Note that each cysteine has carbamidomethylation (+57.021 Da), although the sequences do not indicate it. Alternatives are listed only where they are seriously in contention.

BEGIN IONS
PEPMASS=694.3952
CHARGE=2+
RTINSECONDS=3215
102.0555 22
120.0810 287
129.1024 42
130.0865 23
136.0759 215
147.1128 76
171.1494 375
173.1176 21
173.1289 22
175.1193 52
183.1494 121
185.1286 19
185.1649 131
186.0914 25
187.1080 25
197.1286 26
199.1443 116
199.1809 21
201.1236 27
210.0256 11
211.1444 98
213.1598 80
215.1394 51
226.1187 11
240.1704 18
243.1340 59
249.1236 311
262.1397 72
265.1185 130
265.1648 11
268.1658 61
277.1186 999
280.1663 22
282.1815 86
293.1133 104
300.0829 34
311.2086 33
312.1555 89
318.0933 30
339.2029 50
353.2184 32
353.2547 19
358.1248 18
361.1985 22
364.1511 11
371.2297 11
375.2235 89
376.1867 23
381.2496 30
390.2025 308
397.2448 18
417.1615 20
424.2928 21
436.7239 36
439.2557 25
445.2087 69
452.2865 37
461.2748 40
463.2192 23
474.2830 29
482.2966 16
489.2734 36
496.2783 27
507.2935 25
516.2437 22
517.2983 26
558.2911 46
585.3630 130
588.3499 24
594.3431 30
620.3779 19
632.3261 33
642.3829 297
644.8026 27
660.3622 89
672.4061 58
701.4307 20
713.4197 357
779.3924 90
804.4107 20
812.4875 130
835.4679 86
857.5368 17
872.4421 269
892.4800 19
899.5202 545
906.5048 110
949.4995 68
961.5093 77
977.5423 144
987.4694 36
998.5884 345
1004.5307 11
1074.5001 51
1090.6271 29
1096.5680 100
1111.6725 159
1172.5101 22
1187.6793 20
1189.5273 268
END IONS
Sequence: FEIVSVAGPIIDK
Certainty: 99%
Runners-up: -
Modified residues: none | Molecular formula: C65H106N14O19 | Calculated mass: 1386.7759 Da | Precursor mass error: -0.0 ppm | Cleavages seen: 10 of 12 | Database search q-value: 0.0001 | From protein: C4-dicarboxylase binding protein (dctP, P73589) | Position in protein: 114-126 | Taxon: Synechocystis sp. | Residues the ladder does not order: F1-E2, P9-I10
Ions assigned:
mz,ion
102.0555,imm. E
120.0810,imm. F
129.1024,y1-18
130.0865,y1-17
147.1128,y1
183.1494,int(PI-28)
185.1649,int(IV-28)
187.1080,int(VS)
211.1444,int(PI)
213.1598,int(IV)
215.1394,int(EI-28)
226.1187,int(AGP)
243.1340,int(EI)
249.1236,a2
262.1397,y2
268.1658,int(GPI)
277.1186,b2
339.2029,int(AGPI)
375.2235,y3
381.2496,int(GPII)
390.2025,b3
439.2557,int(PIID)
461.2748,a4
489.2734,b4
558.2911,b5-18
585.3630,y5
642.3829,y6
713.4197,y7
812.4875,y8
899.5202,y9
998.5884,y10
1111.6725,y11

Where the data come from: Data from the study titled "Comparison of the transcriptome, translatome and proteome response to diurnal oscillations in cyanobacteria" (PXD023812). The sample is from Synechocystis sp. PCC 6803 substr. GT-I. Experimental condition: strain: PCC 6803 substrain GT-I; material: cells; medium: BG-11; setting: turbidostat photobioreactor, artificial day-night light regime, 7% CO2. Protease: trypsin. Instrument used: Q Exactive HF. Fragmentation used: HCD.